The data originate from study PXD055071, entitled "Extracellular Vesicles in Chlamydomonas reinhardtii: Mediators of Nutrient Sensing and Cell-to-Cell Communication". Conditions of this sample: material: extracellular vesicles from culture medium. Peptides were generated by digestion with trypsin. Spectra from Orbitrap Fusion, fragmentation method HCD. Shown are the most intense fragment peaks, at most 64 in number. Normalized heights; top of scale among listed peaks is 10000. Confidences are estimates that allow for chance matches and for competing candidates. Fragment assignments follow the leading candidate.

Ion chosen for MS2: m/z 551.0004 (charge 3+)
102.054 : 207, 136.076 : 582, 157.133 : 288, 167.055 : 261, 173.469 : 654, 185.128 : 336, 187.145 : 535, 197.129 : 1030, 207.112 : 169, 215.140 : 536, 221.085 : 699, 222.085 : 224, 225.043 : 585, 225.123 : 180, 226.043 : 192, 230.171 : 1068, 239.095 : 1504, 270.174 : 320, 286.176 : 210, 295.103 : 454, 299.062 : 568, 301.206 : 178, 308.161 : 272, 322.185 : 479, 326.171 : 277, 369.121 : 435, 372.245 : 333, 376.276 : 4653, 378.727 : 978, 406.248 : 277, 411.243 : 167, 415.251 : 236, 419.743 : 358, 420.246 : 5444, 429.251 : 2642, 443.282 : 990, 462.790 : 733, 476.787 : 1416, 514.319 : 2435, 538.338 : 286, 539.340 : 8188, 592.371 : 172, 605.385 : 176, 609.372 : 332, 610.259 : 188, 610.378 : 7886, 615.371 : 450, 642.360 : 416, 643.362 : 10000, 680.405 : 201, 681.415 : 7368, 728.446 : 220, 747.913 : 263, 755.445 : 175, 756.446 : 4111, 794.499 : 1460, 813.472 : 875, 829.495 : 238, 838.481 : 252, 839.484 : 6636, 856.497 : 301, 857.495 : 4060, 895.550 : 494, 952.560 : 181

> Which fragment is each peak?
y1 376.276 | y2 539.340 | y2++ 270.174 | y3 610.378 | y4 681.415 | y5 794.499 | y6 895.550 | b1 301.206 | b2 372.245 | b3 443.282 | b4 514.319 | b5 643.362 | b6 756.446 | b7 857.495 | y3-H2O 592.371 | b7-H2O 839.484 | b8-H2O 952.560 | a5 615.371 | a6 728.446 | a7 829.495 | LA-CO internal 157.133 | LA internal 185.128 | LT-CO internal 187.145 | LT-H2O internal 197.129 | LT internal 215.140 | TLA internal 286.176 | Imm-E 102.054 | Imm-Y 136.076 | cleaved tag 230.171

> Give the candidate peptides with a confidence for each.
[TMT6plex]-AAAAELTLAAYK[TMT6plex] (very strong, 99%)